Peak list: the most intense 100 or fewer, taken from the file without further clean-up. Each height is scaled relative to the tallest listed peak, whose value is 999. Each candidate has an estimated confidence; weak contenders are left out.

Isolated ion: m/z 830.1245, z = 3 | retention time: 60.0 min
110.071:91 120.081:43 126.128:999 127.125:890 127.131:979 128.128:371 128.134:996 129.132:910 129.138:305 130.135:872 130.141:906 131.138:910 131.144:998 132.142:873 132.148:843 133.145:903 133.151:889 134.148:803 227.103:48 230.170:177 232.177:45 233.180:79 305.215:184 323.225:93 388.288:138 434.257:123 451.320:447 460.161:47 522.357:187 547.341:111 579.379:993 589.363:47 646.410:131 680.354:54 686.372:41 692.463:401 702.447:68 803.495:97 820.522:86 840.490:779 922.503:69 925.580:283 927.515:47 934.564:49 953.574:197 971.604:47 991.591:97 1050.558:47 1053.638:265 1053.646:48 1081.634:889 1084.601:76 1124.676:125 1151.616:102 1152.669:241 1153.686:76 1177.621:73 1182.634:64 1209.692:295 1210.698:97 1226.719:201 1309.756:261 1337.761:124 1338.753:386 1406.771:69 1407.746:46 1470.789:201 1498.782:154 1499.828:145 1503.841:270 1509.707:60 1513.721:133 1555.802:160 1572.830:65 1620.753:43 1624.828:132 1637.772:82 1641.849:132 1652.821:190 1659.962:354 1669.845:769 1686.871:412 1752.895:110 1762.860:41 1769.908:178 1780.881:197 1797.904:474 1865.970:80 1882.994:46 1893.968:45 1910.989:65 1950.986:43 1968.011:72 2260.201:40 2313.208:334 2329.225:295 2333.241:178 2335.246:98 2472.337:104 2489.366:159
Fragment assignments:
| m/z | ion |
|---|---|
| 451.320 | y1 +K[+304.2071] |
| 522.357 | y2 +A |
| 579.379 | y3 +G |
| 692.463 | y4 +I |
| 820.522 | y5 +Q |
| 934.564 | y6 +N |
| 991.591 | y7 +G |
| 1151.616 | y8 +C[+57.0215] |
| 1407.746 | y11 +AGQ |
| 434.257 | b1 +[+304.2071]-E |
| 547.341 | b2 +I |
| 646.410 | b3 +V |
| 840.490 | b4 +H[+57.0215] |
| 953.574 | b5 +I |
| 1081.634 | b6 +Q |
| 1152.669 | b7 +A |
| 1209.692 | b8 +G |
| 1337.761 | b9 +Q |
| 803.495 | y5-NH3 |
| 925.580 | a5 |
| 1053.638 | a6 |
| 1124.676 | a7 |
| 1309.756 | a9 |
| 460.161 | int(QC[+57.0215]GN) |
| 110.071 | imm(H) |
| 305.215 | intact tag |
| 126.128 | tag reporter |
| 127.125 | tag reporter |
| 127.131 | tag reporter |
| 128.128 | tag reporter |
| 128.134 | tag reporter |
| 129.132 | tag reporter |
| 129.138 | tag reporter |
| 130.135 | tag reporter |
| 130.141 | tag reporter |
| 131.138 | tag reporter |
| 131.144 | tag reporter |
| 132.142 | tag reporter |
| 132.148 | tag reporter |
| 133.145 | tag reporter |
| 133.151 | tag reporter |
| 134.148 | tag reporter |
| 1210.698 | b8 13C |
Match: [+304.2071]-EIVH[+57.0215]IQAGQC[+57.0215]GNQIGAK[+304.2071]
How sure: low
Alternatives: [+304.2071]-EIVH[+57.0215]LQAGQC[+57.0215]GNQIGAK[+304.2071] [low]

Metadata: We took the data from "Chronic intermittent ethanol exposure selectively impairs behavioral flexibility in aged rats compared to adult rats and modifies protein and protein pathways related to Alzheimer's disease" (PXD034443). The sample was sourced from Rattus norvegicus. The sample: material: hippocampus; time: young adult (8 weeks old at start); tmt mix: ethanol gavage and water gavage rats; fraction: 3. Digestion protease: trypsin. These spectra were measured on Q Exactive HF.